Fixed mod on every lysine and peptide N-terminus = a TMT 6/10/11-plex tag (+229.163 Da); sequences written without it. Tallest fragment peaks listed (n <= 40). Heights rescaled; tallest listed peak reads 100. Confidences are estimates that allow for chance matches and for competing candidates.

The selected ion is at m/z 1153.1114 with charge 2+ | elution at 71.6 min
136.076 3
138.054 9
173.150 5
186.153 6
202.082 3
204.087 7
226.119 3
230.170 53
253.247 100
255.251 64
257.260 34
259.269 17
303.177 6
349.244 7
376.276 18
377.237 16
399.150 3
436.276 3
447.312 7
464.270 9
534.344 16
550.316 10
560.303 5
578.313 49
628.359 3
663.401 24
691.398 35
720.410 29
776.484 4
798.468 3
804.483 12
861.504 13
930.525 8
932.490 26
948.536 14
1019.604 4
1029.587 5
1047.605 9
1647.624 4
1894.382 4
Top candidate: FSNLIGSVYYPDGESAK
Probability: 99%
Modified residues: only the fixed ones
Theoretical neutral mass: 2304.2044 Da
Precursor mass error: +1.7 ppm
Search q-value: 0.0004
Neutral mass: 2304.208 Da
Order not shown by the fragments: P11-D12, G13-E14
Fragment annotation:
230.170	tag ion
578.313	b3
691.398	b4
720.410	y5
932.490	y7
663.401	a4
376.276	y1
534.344	y3
377.237	b1
948.536	b7
861.504	b6
804.483	b5
550.316	a3
464.270	b2
1047.605	b8
930.525	b7-18
349.244	a1
447.312	y2
1029.587	b8-18
560.303	b3-18
776.484	a5
1019.604	a8
399.150	internal PDGE
202.082	internal SN
136.076	immonium Y
436.276	a2

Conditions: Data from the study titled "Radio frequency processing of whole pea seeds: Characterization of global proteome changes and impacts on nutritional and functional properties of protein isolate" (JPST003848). Taxon: Lathyrus oleraceus subsp. oleraceus. Recorded for this sample: material: seed protein isolate. Cleaved with trypsin. Acquired on Q Exactive.